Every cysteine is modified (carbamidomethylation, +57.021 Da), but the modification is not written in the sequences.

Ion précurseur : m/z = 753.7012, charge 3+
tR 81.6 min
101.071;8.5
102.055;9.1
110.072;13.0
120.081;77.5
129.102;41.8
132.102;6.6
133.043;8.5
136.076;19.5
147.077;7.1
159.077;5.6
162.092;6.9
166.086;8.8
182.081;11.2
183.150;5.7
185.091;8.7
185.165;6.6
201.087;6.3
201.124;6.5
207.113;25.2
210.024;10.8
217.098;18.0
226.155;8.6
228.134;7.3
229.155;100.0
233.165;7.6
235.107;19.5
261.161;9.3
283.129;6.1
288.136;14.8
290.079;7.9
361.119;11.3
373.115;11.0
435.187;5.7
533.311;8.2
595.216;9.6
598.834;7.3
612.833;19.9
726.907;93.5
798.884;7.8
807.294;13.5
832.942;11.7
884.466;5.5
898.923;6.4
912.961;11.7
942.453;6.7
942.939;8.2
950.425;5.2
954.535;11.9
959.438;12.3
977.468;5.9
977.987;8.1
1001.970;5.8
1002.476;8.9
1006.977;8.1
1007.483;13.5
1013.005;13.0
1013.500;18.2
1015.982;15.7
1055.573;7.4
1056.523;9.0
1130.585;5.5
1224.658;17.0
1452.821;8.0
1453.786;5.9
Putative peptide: FSAECPDPPKTDLSRESIPL
Estimated confidence: 0.99
Calculated mass: 2258.0889 Da; Explained intensity: 66%; Bond coverage: 10 of 19; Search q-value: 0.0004; From protein: TBC domain-containing protein kinase-like protein (TBCK, Q8TEA7); Organism: Homo sapiens; Residues the ladder does not order: P6-D7, P8-K10, T11-S17
Peaks accounted for: y2 229.155, y13++ 726.907, immonium F 120.081, a2 207.113, b2 235.107, y18++ 13C 1013.500, b2-H2O 217.098, b18++ 1015.982, b3-H2O 288.136, b18-NH3++ 1007.483, b7 807.294, y18++ 1013.005, b17++ 959.438, y15++ 832.942, y16++ 912.961, internal-AEC 361.119, internal-CPD 373.115, b5 595.216, immonium E 102.055, y19++ 1056.523, internal-PK 226.155, immonium C(cam) 133.043, b18-H2O++ 1006.977, y13 1452.821, internal-EC 290.079, y1 132.102, internal-LS 201.124, internal-AE 201.087, y17++ 977.468, b4 435.187, internal-SA 159.077, y10 1130.585, b17-H2O++ 950.425

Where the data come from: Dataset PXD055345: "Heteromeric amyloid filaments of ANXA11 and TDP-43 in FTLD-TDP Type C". The sample under study is from Homo sapiens. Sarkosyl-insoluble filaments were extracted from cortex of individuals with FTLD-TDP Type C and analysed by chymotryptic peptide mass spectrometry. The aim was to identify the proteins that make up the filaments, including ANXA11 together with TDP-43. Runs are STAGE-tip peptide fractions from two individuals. The sample: material: prefrontal cortex, sarkosyl-insoluble filament extract; clinical group: FTLD-TDP type C; extract: sarkosyl-insoluble, chymotrypsin digest; fraction: 3. Protease: chymotrypsin. Acquisition: HCD on Q Exactive Plus.